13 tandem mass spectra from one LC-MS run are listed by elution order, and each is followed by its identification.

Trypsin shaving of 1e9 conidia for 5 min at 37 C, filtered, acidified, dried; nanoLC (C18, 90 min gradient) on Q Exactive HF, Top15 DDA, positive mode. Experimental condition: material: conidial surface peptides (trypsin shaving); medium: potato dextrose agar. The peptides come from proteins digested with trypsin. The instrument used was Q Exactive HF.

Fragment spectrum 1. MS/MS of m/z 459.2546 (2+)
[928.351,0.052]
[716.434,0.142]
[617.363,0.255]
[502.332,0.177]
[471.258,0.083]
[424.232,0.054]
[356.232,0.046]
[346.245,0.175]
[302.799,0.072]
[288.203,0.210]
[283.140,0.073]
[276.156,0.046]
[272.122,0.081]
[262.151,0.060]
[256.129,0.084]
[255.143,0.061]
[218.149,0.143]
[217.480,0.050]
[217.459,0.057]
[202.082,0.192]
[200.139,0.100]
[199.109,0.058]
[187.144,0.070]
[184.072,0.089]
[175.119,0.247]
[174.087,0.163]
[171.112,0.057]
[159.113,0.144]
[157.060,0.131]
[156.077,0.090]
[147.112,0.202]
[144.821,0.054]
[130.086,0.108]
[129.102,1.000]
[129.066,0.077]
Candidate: NSVDGVKAK
P(correct): 99%
Next best: none close
Mass error: -3.4 ppm; Bonds covered: 6 of 8; Stretches of unproven order: N1-S2, G5-V6
Annotated peaks: y1-H2O at 129.102; y1-NH3 at 130.086; y1 at 147.112; a2 at 174.087; b2-H2O at 184.072; y2-H2O at 200.139; b2 at 202.082; y2 at 218.149; int(VDG) at 272.122; b3-H2O at 283.140; y3 at 346.245; int(GVKA) at 356.232; y5 at 502.332; y6 at 617.363; y7 at 716.434

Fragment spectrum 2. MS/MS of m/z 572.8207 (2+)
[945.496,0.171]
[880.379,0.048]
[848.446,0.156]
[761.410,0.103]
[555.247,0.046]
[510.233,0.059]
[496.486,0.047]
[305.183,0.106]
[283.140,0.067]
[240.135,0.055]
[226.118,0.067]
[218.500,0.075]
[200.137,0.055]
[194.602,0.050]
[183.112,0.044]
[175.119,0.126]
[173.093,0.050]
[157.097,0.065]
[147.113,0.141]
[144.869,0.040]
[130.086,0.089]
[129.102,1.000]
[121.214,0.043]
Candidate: KAPSGANTISAK
P(correct): 90%
Next best: none close
Mass error: +1.8 ppm; Bonds covered: 5 of 11; Stretches of unproven order: K1-A2, G5-I9, S10-A11
Annotated peaks: y1-H2O at 129.102; y1-NH3 at 130.086; y1 at 147.113; b2-NH3 at 183.112; b2 at 200.137; y3 at 305.183; y8 at 761.410; y9 at 848.446; y10 at 945.496

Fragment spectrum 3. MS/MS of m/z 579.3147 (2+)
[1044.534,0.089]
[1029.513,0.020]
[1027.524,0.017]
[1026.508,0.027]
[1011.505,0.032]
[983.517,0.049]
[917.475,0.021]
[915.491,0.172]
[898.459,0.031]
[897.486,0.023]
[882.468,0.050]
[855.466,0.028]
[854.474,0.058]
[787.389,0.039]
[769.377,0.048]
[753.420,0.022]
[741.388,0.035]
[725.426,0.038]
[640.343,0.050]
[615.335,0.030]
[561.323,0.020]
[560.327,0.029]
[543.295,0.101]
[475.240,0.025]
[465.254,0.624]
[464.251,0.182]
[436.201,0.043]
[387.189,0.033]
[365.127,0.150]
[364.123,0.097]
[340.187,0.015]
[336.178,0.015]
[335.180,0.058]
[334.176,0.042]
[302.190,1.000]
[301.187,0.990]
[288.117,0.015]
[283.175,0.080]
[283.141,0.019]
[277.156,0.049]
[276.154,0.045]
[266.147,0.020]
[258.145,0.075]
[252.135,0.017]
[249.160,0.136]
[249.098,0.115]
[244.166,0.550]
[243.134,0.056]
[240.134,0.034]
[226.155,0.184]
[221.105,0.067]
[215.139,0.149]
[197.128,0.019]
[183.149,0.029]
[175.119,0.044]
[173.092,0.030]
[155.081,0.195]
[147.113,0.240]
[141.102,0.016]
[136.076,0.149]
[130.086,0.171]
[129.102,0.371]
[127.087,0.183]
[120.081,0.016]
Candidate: LESGRPIEEK
P(correct): 90%
Next best: none close
Mass error: +5.2 ppm; Bonds covered: 8 of 9; Stretches of unproven order: S3-G4
Annotated peaks: y1-H2O at 129.102; y1-NH3 at 130.086; y1 at 147.113; a2 at 215.139; b2 at 243.134; y2-H2O at 258.145; y2 at 276.154; b4 at 387.189; b5 at 543.295; y5 at 615.335; b6 at 640.343; a7 at 725.426; b7 at 753.420; a8 at 854.474; b8 at 882.468; y8-H2O at 897.486; y8-NH3 at 898.459; y8 at 915.491; a9 at 983.517; b9 at 1011.505; y9 at 1044.534

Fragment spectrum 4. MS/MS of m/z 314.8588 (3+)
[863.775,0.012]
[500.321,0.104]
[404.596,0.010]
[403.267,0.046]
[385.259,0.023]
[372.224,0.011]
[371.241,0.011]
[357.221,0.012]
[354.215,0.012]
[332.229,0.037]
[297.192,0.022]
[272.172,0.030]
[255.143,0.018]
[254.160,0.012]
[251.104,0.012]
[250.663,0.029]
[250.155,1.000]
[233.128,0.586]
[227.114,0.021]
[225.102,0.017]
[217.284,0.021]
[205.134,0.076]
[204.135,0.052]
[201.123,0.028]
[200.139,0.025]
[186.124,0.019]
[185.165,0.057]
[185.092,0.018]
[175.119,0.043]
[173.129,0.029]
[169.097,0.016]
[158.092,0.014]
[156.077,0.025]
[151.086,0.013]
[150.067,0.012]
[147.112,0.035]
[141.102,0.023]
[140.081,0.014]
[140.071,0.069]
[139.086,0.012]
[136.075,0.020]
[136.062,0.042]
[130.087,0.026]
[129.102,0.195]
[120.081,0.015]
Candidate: ETVIPAKGK
P(correct): 90%
Next best: none close
Mass error: -0.0 ppm; Bonds covered: 5 of 8; Stretches of unproven order: E1-I4
Annotated peaks: y1-H2O at 129.102; y1-NH3 at 130.087; y1 at 147.112; y2-H2O at 186.124; y2 at 204.135; y5^2 at 250.663; y3 at 332.229; y4-H2O at 385.259; y4 at 403.267; y5 at 500.321

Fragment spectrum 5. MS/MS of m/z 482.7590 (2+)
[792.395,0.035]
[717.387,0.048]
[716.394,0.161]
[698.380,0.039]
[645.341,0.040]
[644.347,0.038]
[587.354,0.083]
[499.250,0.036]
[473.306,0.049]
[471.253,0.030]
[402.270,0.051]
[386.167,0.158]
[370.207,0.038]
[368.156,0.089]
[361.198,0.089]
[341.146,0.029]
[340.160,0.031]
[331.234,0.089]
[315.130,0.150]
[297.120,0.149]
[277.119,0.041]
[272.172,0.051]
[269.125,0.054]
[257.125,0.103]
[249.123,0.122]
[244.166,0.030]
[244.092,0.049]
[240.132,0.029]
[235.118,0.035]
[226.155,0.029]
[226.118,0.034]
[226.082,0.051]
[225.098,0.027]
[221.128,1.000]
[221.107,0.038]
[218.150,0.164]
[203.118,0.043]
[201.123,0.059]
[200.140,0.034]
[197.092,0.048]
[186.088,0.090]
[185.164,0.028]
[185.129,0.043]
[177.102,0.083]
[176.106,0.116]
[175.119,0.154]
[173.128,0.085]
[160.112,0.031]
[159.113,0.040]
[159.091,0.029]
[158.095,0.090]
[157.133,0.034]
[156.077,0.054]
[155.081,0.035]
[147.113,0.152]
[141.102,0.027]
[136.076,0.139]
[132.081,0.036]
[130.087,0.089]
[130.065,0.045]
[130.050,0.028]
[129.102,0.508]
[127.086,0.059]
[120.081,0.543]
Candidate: TFENAAIAK
P(correct): 99%
Next best: none close
Mass error: +0.9 ppm; Bonds covered: 7 of 8; Stretches of unproven order: T1-F2
Annotated peaks: immonium F at 120.081; y1-H2O at 129.102; y1-NH3 at 130.087; y1 at 147.113; int(AI-CO) at 157.133; int(AI) at 185.129; int(NA) at 186.088; y2-H2O at 200.140; y2-NH3 at 201.123; y2 at 218.150; a2 at 221.128; int(EN-H2O) at 226.082; int(EN) at 244.092; b2 at 249.123; int(NAA) at 257.125; int(FE) at 277.119; int(ENA-H2O) at 297.120; int(ENA) at 315.130; y3 at 331.234; int(NAAI) at 370.207; int(ENAA) at 386.167; y4 at 402.270; y5 at 473.306; y6 at 587.354; y7-H2O at 698.380; y7 at 716.394

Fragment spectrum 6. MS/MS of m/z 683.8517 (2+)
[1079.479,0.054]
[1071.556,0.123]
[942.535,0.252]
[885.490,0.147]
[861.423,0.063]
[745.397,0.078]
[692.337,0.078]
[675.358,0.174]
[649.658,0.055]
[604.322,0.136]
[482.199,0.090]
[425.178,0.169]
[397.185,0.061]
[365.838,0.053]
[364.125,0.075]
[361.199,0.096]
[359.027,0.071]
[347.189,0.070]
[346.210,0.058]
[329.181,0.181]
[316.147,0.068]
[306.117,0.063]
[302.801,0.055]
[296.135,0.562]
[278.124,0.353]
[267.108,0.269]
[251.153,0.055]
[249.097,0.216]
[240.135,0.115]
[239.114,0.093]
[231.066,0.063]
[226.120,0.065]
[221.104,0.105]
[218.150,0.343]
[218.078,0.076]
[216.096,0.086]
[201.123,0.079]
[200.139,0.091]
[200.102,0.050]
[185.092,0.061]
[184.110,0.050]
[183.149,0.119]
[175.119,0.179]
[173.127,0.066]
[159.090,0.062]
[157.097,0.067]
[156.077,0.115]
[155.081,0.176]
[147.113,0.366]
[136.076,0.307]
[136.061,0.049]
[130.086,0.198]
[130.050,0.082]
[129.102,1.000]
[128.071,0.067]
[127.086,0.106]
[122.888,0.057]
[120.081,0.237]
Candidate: SAHEGPIAGSLEAK
P(correct): 99%
Next best: none close
Mass error: +0.0 ppm; Bonds covered: 8 of 13; Stretches of unproven order: S1-H3, P6-I7, G9-L11
Annotated peaks: int(GP-CO) at 127.086; y1-H2O at 129.102; y1-NH3 at 130.086; y1 at 147.113; int(GP) at 155.081; y2-H2O at 200.139; y2-NH3 at 201.123; int(AGS) at 216.096; y2 at 218.150; int(HE-CO) at 239.114; int(HE-H2O) at 249.097; int(HE) at 267.108; b3-H2O at 278.124; b3 at 296.135; y3-H2O at 329.181; y3 at 347.189; a4 at 397.185; b4 at 425.178; b5 at 482.199; y6 at 604.322; y7 at 675.358; b7 at 692.337; y9 at 885.490; y10 at 942.535; y11 at 1071.556

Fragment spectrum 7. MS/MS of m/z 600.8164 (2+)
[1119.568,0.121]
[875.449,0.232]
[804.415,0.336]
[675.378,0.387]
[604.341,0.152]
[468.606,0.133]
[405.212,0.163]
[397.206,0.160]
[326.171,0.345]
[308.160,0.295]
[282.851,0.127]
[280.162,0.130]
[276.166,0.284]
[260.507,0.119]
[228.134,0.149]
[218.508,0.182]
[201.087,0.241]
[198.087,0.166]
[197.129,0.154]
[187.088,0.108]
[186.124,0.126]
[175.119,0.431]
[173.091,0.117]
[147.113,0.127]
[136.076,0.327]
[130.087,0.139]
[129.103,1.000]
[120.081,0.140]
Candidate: (-17.03)-QTLAEAAKETR
P(correct): 99%
Next best: none close
Mass error: +3.0 ppm; Bonds covered: 7 of 10; Stretches of unproven order: Q1-L3, A7-K8
Annotated peaks: int(AE-CO) at 173.091; y1 at 175.119; int(AE) at 201.087; y2 at 276.166; b3-H2O at 308.160; b3 at 326.171; b4 at 397.206; y3 at 405.212; y5 at 604.341; y6 at 675.378; y7 at 804.415; y8 at 875.449

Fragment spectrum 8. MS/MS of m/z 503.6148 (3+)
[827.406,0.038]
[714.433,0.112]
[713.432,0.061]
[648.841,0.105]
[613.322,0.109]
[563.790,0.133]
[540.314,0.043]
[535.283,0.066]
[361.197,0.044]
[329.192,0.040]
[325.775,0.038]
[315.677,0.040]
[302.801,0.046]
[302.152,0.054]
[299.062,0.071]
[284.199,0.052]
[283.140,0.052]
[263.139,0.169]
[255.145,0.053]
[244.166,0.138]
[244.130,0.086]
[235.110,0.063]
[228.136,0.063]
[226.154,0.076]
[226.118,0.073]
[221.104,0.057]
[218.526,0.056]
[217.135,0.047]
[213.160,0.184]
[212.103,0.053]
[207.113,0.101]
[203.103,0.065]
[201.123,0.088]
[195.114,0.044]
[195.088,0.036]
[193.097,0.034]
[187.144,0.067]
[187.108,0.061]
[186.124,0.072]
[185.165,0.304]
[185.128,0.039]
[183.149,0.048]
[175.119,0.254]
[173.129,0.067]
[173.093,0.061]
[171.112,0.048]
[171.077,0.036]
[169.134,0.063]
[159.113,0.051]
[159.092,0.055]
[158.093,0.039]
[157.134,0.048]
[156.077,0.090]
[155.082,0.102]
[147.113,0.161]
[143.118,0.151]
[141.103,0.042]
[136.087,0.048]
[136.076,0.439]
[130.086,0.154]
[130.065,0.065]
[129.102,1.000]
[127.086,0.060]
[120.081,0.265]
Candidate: VLAVGPGAVDRNGQR
P(correct): 90%
Next best: none close
Mass error: +0.4 ppm; Bonds covered: 6 of 14; Stretches of unproven order: V1-L2, P6-D10, R11-Q14
Annotated peaks: y1-NH3 at 158.093; y1 at 175.119; a2 at 185.165; int(GPG) at 212.103; b2 at 213.160; int(PGA) at 226.118; int(AVG) at 228.136; int(GPGA) at 283.140; b3 at 284.199; y5^2 at 315.677; y10^2 at 535.283; y11^2 at 563.790; y12^2 at 613.322; y13^2 at 648.841; y7-NH3 at 827.406

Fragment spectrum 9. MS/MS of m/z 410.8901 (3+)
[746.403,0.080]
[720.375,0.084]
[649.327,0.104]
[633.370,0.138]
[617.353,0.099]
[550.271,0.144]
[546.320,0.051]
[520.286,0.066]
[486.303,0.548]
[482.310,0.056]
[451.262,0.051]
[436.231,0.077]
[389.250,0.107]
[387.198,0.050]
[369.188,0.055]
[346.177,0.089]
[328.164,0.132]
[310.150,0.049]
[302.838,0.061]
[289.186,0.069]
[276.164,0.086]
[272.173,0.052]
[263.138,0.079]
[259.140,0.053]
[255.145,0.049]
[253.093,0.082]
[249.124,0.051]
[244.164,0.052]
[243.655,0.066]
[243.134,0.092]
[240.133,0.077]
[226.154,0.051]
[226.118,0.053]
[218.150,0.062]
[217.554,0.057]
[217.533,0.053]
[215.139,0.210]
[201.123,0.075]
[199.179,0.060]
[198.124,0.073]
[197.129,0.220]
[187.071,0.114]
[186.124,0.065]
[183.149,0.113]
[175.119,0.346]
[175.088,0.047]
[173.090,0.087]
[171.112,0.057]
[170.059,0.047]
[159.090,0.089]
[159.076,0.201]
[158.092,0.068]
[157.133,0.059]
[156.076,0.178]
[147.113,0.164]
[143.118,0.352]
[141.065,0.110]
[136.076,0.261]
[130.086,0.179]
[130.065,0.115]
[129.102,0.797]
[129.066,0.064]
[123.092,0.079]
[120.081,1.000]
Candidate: ELLEEAEKAAK
P(correct): 90%
Next best: none close
Mass error: -1.5 ppm; Bonds covered: 7 of 10; Stretches of unproven order: E1-L2, L3-E4, E7-K8
Annotated peaks: y1-H2O at 129.102; y1-NH3 at 130.086; y1 at 147.113; y2-NH3 at 201.123; a2 at 215.139; y2 at 218.150; b2 at 243.134; y3 at 289.186; y5 at 546.320; y6 at 617.353; y7 at 746.403

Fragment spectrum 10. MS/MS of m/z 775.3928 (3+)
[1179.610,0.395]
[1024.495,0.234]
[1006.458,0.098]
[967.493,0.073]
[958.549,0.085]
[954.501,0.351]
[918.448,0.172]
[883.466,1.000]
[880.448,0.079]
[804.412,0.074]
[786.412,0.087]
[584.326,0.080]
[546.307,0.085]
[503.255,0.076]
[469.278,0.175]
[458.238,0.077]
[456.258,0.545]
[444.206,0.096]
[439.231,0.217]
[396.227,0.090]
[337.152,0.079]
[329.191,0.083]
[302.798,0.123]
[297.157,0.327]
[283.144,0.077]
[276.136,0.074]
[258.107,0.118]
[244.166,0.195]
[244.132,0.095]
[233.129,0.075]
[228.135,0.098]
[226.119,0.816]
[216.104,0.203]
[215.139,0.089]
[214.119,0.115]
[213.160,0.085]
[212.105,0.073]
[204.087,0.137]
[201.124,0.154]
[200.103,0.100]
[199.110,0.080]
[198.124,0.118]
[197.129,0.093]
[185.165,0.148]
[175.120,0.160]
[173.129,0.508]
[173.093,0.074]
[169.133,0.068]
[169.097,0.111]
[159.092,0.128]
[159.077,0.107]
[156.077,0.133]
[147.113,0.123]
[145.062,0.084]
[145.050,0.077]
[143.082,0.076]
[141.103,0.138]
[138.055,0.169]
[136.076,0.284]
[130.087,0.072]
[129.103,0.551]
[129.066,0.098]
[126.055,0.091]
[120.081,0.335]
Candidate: AAAGFGVSGAEVQPQAPTTQPPSR
P(correct): 90%
Next best: none close
Mass error: +0.4 ppm; Bonds covered: 8 of 23; Stretches of unproven order: G4-Q13, P14-Q15, T18-Q20, P21-S23
Annotated peaks: immonium F at 120.081; b2 at 143.082; y1 at 175.120; int(AAG) at 200.103; b3 at 214.119; int(GVS-H2O) at 226.119; int(GVS) at 244.132; int(GAE) at 258.107; int(AGF) at 276.136; int(PQA) at 297.157; y4-NH3 at 439.231; y4 at 456.258; y7 at 786.412; y8 at 883.466; y9 at 954.501; y11 at 1179.610

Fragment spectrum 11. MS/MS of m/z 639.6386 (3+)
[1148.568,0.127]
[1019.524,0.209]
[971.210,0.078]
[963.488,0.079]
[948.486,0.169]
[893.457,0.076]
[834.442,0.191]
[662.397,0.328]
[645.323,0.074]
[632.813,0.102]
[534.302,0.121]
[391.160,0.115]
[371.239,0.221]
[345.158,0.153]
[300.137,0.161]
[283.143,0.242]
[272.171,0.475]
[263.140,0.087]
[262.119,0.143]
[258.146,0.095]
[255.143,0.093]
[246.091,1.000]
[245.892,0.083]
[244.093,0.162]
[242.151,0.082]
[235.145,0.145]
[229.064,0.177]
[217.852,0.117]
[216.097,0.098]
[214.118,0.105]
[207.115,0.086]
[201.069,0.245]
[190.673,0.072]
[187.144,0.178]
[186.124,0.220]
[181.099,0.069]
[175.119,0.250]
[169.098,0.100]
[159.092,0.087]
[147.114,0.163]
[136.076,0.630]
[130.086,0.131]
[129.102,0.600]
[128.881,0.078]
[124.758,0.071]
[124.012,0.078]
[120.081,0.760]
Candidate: MNVYFNEANGDKYVPR
P(correct): 99%
Next best: none close
Mass error: +2.8 ppm; Bonds covered: 11 of 15; Stretches of unproven order: M1-N2, Y4-N6, G10-D11
Annotated peaks: immonium F at 120.081; immonium Y at 136.076; y1 at 175.119; y3^2 at 186.124; int(NV) at 214.118; int(NE-CO) at 216.097; b2-NH3 at 229.064; int(VY-CO) at 235.145; int(NE) at 244.093; b2 at 246.091; y2-NH3 at 255.143; int(FN) at 262.119; int(VY) at 263.140; y2 at 272.171; b3 at 345.158; y3 at 371.239; int(FNE) at 391.160; y4 at 534.302; y5 at 662.397; y7 at 834.442; y8 at 948.486; y9 at 1019.524; y10 at 1148.568

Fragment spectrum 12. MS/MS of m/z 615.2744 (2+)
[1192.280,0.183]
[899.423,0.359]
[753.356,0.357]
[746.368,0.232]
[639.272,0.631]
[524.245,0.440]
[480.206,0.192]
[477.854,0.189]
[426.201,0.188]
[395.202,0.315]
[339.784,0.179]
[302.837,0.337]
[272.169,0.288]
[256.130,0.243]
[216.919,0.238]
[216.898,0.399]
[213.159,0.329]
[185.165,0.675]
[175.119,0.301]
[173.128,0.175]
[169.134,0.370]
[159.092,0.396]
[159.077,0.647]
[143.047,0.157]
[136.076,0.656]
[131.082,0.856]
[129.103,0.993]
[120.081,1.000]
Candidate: SAGDFLDEYGR
P(correct): 99%
Next best: none close
Mass error: -1.4 ppm; Bonds covered: 6 of 10; Stretches of unproven order: S1-A2, G3-D4, F5-L6, Y9-G10
Annotated peaks: immonium F at 120.081; a2 at 131.082; immonium Y at 136.076; b2 at 159.077; y1 at 175.119; y3 at 395.202; y4 at 524.245; y5 at 639.272; y7 at 899.423

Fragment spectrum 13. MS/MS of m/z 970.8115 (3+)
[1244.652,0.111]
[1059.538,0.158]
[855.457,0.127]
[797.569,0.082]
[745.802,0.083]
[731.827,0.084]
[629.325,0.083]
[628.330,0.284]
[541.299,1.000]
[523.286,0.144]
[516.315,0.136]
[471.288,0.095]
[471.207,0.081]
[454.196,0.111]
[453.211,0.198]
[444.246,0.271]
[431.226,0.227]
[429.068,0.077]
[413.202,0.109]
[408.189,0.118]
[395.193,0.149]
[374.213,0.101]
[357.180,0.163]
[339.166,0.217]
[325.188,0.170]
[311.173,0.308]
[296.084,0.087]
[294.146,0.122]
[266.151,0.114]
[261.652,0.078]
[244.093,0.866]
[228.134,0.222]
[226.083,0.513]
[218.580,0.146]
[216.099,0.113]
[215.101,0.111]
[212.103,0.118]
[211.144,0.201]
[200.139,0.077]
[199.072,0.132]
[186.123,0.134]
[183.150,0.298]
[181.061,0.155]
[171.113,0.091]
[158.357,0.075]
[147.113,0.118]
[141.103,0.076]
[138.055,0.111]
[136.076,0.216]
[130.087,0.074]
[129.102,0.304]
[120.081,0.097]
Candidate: ENINPLYGISSEGYEGKGFVQSPPAEK
P(correct): 90%
Next best: none close
Mass error: +1.5 ppm; Bonds covered: 9 of 26; Stretches of unproven order: E1-N2, N4-E15, G16-K17, G18-F19, V20-Q21, P24-E26
Annotated peaks: immonium F at 120.081; y1-H2O at 129.102; y1-NH3 at 130.087; immonium Y at 136.076; y1 at 147.113; int(GI) at 171.113; int(PL-CO) at 183.150; int(GK) at 186.123; int(NI-CO) at 200.139; int(PL) at 211.144; int(NP) at 212.103; a2 at 216.099; b2-H2O at 226.083; int(NI) at 228.134; b2 at 244.093; int(PPA) at 266.151; int(INP) at 325.188; b3-H2O at 339.166; b3 at 357.180; int(PPAE) at 395.193; int(PLYG) at 431.226; y4 at 444.246; b4-H2O at 453.211; b4-NH3 at 454.196; y5-H2O at 523.286; y5 at 541.299; y6 at 628.330; y8 at 855.457; y10 at 1059.538; y12 at 1244.652